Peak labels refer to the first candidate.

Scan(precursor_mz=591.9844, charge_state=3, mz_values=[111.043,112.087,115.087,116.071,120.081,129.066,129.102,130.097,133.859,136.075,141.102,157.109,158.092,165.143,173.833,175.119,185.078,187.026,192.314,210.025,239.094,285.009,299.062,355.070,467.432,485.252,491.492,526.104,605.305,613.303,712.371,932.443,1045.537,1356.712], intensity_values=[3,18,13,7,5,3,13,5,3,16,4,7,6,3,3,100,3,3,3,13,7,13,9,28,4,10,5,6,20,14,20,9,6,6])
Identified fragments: 175.119 -> y1, 605.305 -> y5, 485.252 -> b4, 613.303 -> b5, 712.371 -> b6, 157.109 -> y1-H2O, 158.092 -> y1-NH3, 932.443 -> y8-NH3, 1045.537 -> y9-NH3, 112.087 -> imm R-NH3, 120.081 -> imm F
Putative peptide: RAQEQVLSTRPFADR
Certainty: probable, 90%
Calculated mass: 1772.9282 Da | Bonds covered: 5 of 14 | Precursor neutral mass: 1772.931 Da | Residues the ladder does not order: R1-E4, L7-R10, P11-D14

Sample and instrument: This sample is of Synechococcus elongatus PCC 7942 = FACHB-805 origin. Sample conditions: strain: PCC 7942; material: cells; genotype: sucrose export strain (CscB-SPS); extract: streptavidin-enriched biotinylated proteins; comparison: RpaA-APEX2 bait versus parent strain without fusion. The digestion used trypsin. The instrument was Q Exactive. Where isotope peaks gave a fragment's charge, it was converted to its singly charged m/z.